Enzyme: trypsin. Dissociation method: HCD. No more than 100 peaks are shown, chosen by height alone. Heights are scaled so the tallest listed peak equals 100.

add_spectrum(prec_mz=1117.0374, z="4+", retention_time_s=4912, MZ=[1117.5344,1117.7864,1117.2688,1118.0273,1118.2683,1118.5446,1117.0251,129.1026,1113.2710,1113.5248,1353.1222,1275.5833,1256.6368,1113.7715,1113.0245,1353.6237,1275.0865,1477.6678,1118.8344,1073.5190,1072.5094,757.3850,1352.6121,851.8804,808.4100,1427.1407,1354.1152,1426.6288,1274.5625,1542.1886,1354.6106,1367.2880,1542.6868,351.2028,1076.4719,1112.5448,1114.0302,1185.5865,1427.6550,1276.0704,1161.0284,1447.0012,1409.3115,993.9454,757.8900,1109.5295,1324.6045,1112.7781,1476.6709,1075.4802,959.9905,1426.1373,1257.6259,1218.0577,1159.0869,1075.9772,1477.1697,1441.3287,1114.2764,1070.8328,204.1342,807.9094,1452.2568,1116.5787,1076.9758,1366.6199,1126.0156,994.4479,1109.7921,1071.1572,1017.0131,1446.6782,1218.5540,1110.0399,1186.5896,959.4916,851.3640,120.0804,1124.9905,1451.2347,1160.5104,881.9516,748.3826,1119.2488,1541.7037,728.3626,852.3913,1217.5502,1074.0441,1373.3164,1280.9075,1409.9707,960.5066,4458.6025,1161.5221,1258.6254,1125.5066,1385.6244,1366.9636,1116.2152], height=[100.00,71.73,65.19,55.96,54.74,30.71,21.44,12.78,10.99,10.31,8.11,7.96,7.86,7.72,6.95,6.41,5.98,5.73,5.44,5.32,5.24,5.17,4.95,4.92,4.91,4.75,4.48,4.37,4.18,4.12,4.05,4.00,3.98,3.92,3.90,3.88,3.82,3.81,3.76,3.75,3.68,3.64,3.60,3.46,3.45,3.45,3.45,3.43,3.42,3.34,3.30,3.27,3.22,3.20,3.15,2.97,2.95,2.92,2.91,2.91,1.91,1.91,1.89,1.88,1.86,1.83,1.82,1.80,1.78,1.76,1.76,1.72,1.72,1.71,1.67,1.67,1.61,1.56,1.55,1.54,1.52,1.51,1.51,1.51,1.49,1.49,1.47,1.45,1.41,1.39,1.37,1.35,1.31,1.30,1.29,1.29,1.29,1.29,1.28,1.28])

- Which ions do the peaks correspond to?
  y2 +GK at 204.13, y3 +F at 351.20, y6 +FTE at 728.36, y12 at 1385.62, y15^2+ +AMN at 851.36, y18^2+ +GID at 993.95, y19^2+ +Y at 1075.48, y20^2+ +V at 1124.99, y21^2+ +A at 1160.51, y22^2+ +N at 1217.55, y23^2+ +N at 1274.56, y25^2+ +GV at 1352.61, y26^2+ +F at 1426.14, y27^2+ +T at 1476.67, b9 at 1072.51, b10 +L at 1185.59, b11 +A at 1256.64, b13^2+ +KE at 757.39, b14^2+ +T at 807.91, b17^2+ +FGV at 959.49, b19^2+ +NN at 1073.52, y1-H2O at 129.10, b13-H2O^2+ at 748.38, parent-H2O^4+ at 1112.54, parent-NH3^4+ at 1112.78, parent^4+ at 1117.03, F immonium at 120.08, b13^2+ 13C at 757.89, b17^2+ 13C at 959.99, y18^2+ 13C at 994.45, y19^2+ 13C at 1075.98, y19^2+ 13C2 at 1076.47, y19^2+ 13C3 at 1076.98, parent-NH3^4+ 13C at 1113.02, parent-NH3^4+ 13C2 at 1113.27, parent-NH3^4+ 13C3 at 1113.52, parent^4+ 13C at 1117.27, b10 13C at 1186.59, y22^2+ 13C at 1218.06, y22^2+ 13C2 at 1218.55, y25^2+ 13C at 1353.12, y25^2+ 13C2 at 1353.62, y25^2+ 13C3 at 1354.12, y26^2+ 13C at 1426.63, y26^2+ 13C2 at 1427.14, y27^2+ 13C at 1477.17, y27^2+ 13C2 at 1477.67

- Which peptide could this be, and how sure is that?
  #1 KLQEESDLELAKETFGVNNAVYGIDAMNPSSRDDFTEFGK - 0.99

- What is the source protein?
  Eukaryotic translation initiation factor 3 subunit J (EIF3J, O75822), residues 122 to 161.

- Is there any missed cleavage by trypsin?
  3 missed: after K1, K12 and R32.

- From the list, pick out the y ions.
  y2, y3, y6, y12, y15, y18, y19, y20, y21, y22, y23, y25, y26 and y27.